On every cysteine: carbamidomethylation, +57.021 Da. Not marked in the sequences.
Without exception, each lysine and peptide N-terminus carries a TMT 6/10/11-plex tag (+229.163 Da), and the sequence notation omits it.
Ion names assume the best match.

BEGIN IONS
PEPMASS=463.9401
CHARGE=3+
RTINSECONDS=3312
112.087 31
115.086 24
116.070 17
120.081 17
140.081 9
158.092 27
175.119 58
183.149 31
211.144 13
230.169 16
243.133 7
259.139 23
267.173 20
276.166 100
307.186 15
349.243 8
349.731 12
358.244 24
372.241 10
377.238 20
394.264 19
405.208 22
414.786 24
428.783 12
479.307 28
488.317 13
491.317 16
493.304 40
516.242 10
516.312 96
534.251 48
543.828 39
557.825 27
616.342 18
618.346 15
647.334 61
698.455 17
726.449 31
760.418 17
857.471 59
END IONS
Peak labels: y1 = 175.12; y2 = 276.17; y3 = 405.21; y4 = 534.25; y5 = 647.33; y6 = 760.42; y7 = 857.47; b1 = 377.24; b2(2+) = 267.17; b4(2+) = 372.24; b5(2+) = 428.78; b6(2+) = 493.30; b7(2+) = 557.83; y1-NH3 = 158.09; y2-NH3 = 259.14; y4-H2O = 516.24; b2-NH3 = 516.31; b3-NH3(2+) = 307.19; b4-NH3 = 726.45; a1 = 349.24; int PI-CO = 183.15; int PI = 211.14; int IE = 243.13; imm R-NH3 = 112.09; imm F = 120.08; cleaved tag = 230.17
Peptide: FRPIIEETR, 99%
Chemical formula: C60[13C]4H105N16[15N]O17 | Precursor error: +0.4 ppm | Share of listed intensity explained: 75% | Backbone bonds with an ion: 8 of 8 | Order not fixed by the main ion series: none

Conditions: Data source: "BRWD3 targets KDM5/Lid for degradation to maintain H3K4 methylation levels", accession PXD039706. The sample material stems from Drosophila melanogaster. Sample conditions: material: embryos; time: 18-24 h after egg laying; extract: anti-HA immunoprecipitation; mixed conditions: BRWD3-HA IP and Oregon-R control IP, 3 replicates each. Protein cleavage by trypsin. The spectra come from Orbitrap Fusion, and fragmentation was by HCD.